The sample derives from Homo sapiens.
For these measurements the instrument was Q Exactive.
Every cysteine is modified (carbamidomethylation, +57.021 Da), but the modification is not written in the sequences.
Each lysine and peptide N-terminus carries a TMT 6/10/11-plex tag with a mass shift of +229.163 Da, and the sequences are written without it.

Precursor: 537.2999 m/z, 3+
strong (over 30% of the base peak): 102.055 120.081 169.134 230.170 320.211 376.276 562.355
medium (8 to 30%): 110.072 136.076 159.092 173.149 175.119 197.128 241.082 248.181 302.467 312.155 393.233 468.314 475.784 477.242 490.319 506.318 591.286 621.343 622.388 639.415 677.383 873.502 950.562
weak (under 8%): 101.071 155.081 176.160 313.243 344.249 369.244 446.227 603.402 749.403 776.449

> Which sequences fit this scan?
- RVAT(+79.97)PVDWK	99%

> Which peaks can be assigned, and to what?
376.276 (y1), 562.355 (y2), 677.383 (y3), 776.449 (y4), 873.502 (y5), 468.314 (b2-NH3), 639.415 (b4-H3PO4), 320.211 (b4-H3PO4^2), 950.562 (b7-H3PO4), 475.784 (b7-H3PO4^2), 169.134 (internal-PV-CO), 197.128 (internal-PV), 312.155 (internal-PVD), 159.092 (immonium W), 230.170 (intact tag)

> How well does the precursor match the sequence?
The error is -1.0 ppm relative to the theoretical m/z of 537.3004.